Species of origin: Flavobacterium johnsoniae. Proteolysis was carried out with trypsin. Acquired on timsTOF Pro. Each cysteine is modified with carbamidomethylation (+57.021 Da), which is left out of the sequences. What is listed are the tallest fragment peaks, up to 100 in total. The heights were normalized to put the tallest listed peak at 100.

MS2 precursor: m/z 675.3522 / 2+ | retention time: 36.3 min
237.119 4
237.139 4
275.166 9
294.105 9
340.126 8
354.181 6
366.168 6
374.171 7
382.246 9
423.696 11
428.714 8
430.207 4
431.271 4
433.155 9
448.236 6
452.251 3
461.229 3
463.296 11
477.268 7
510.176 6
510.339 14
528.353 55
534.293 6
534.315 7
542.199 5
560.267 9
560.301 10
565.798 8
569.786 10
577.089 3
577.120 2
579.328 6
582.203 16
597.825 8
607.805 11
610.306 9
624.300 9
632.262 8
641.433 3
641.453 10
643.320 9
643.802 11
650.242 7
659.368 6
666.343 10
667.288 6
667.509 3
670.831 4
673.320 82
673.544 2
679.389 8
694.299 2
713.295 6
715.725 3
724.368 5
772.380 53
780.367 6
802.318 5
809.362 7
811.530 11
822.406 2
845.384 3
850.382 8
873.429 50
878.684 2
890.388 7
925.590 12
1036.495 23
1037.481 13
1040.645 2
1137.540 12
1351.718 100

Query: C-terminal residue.
Lysine, symbol K.

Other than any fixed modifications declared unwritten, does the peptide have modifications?
None.

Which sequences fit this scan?
LVTYTVPDNAEK 99%

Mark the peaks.
673.320	y6
772.380	y7
873.429	y8
1036.495	y9
1137.540	y10
666.343	prec-18^2
560.301	b5-18
560.267	y10-18^2
477.268	b4
366.168	internal TYT
659.368	b6-18
461.229	y4

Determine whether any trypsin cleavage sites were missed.
No missed sites.

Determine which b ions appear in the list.
b4.

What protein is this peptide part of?
GTP cyclohydrolase 1 type 2 homolog (SAMN05444388_103217, A0A1M5KUQ2), residues 135 to 146.

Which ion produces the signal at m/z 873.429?
That peak, m/z 873.429, is y8: the last 8 residues (TVPDNAEK), charge 1+.